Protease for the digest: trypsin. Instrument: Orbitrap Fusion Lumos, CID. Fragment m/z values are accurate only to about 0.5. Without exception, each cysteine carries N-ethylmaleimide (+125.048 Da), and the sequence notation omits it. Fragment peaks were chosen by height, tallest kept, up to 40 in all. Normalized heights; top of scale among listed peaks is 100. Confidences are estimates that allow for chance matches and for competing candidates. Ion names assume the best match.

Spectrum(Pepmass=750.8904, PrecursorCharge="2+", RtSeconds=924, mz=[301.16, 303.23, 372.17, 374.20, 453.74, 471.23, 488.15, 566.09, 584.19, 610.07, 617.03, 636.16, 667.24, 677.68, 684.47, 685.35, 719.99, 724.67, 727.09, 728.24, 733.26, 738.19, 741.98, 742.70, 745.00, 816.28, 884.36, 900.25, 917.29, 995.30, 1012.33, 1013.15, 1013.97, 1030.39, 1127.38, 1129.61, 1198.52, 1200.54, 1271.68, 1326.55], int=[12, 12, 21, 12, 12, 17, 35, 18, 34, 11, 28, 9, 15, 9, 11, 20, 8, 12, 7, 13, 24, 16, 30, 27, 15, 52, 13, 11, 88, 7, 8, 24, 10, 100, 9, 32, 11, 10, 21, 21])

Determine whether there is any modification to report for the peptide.
No.

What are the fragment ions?
  301.16 b3
  303.23 y2
  372.17 b4
  374.20 y3
  471.23 b5
  488.15 y4
  566.09 b6-H2O
  584.19 b6
  617.03 y5
  636.16 y12++
  667.24 b7-H2O
  685.35 b7
  727.09 y6-H2O
  728.24 y6-NH3 or a8
  738.19 b8-H2O
  741.98 p-H2O++
  745.00 y6
  816.28 y7
  884.36 b9
  900.25 y8-NH3
  917.29 y8
  995.30 b10-H2O
  1012.33 y9-H2O
  1030.39 y9
  1127.38 b11
  1129.61 y10
  1198.52 b12
  1200.54 y11
  1271.68 y12
  1326.55 b13

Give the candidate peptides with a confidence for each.
1. TQAAVLTAQENAQR - 99%